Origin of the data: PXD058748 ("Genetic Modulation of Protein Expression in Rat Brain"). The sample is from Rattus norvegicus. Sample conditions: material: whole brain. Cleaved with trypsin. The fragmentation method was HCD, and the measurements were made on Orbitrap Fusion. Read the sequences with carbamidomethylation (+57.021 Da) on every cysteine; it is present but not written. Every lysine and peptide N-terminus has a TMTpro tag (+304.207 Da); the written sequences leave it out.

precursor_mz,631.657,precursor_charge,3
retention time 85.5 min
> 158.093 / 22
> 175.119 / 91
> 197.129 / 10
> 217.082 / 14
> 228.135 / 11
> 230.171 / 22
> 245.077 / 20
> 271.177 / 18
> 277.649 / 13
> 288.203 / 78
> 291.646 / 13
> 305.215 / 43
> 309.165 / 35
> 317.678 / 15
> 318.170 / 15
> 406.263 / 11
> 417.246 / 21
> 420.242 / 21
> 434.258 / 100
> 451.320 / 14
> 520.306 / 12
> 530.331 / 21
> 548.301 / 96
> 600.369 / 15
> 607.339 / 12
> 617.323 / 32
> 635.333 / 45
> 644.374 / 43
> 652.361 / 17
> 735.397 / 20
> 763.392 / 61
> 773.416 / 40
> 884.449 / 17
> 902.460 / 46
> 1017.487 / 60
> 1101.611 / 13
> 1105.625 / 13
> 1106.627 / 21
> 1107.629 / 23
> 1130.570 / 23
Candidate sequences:
* ENSQLDEENLELR 0.99
Modified residues: only the fixed ones; Theoretical neutral mass: 1891.9448 Da; Bonds covered: 12 of 12; Source protein: Coiled coil domain containing 88A (Ccdc88a, A0ABK0LW68); Protein's organism: Rattus norvegicus; Neutral mass: 1891.949 Da
Peak identities: 175.119 [y1]; 288.203 [y2]; 417.246 [y3]; 530.331 [y4]; 644.374 [y5]; 773.416 [y6]; 902.460 [y7]; 1017.487 [y8]; 1130.570 [y9]; 434.258 [b1]; 548.301 [b2]; 635.333 [b3]; 763.392 [b4]; 158.093 [y1-NH3]; 271.177 [y2-NH3]; 884.449 [y7-H2O]; 617.323 [b3-H2O]; 406.263 [a1]; 520.306 [a2]; 607.339 [a3]; 735.397 [a4]; 217.082 [internal DE-CO]; 228.135 [internal NL]; 245.077 [internal DE]; 305.215 [intact tag]